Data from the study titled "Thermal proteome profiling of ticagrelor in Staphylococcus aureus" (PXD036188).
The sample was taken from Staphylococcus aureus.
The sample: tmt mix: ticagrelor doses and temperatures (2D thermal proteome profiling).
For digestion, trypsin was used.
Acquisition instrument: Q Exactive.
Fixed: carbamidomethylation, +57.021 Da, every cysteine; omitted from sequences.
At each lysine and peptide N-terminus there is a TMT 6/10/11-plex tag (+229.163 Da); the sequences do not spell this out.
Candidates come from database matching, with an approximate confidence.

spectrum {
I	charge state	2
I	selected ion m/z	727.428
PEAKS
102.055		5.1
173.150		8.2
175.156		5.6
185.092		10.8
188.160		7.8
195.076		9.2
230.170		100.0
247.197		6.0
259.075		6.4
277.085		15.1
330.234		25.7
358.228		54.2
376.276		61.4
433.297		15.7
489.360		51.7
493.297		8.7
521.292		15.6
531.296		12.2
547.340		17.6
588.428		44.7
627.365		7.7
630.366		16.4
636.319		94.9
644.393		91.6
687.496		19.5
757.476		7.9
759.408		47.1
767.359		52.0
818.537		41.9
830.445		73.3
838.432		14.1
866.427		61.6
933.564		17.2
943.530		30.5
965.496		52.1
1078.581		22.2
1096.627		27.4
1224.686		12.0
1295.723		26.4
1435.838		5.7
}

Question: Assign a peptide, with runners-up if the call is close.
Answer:
  QYDMVVLK	99%

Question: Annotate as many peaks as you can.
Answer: [(230.17, "cleaved tag"), (636.32, "b3"), (866.43, "b5"), (376.28, "y1"), (358.23, "b1"), (965.50, "b6"), (767.36, "b4"), (489.36, "y2"), (588.43, "y3"), (818.54, "y5"), (1096.63, "y7"), (330.23, "a1"), (1078.58, "b7"), (687.50, "y4"), (933.56, "y6"), (521.29, "b2"), (838.43, "a5"), (493.30, "a2")]

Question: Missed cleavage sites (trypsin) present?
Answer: No.